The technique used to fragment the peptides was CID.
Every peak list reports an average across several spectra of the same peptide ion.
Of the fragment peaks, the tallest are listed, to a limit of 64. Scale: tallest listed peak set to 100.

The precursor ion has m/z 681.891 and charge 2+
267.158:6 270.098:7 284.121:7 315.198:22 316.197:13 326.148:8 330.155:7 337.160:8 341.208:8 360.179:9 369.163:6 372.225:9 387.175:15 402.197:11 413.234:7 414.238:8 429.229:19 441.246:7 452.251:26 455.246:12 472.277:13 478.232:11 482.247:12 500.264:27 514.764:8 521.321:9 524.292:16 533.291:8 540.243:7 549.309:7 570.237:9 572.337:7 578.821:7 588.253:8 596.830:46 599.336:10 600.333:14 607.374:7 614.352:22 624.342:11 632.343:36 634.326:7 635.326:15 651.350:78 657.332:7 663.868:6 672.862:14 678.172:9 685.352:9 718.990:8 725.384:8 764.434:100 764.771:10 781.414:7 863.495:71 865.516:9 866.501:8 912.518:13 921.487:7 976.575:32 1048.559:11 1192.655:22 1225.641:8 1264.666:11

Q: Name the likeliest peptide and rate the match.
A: VASELVLQAHPAK (99%)

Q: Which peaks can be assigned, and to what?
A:
315.20	y3
452.25	y4
651.35	y6
764.43	y7
863.50	y8
976.58	y9
1192.66	y11
596.83	y11^2
632.34	y12^2
387.18	b4
500.26	b5
599.34	b6
1048.56	b10
634.33	y6-17
369.16	b4-18
482.25	b5-18
672.86	precursor-18^2
330.16	int(SEL)
337.16	int(QAH)
341.21	int(VLQ)
429.23	int(SELV)

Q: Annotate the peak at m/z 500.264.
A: The peak at m/z 500.264 is assigned to b5, which represents the first 5 residues (VASEL), charge 1+.

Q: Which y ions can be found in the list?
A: y3, y4, y6, y7, y8, y9, y11 and y12.

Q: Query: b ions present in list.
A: b4, b5, b6 and b10.

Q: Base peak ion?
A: The peak at m/z 764.434 belongs to y7, i.e. the last 7 residues (LQAHPAK), charge 1+.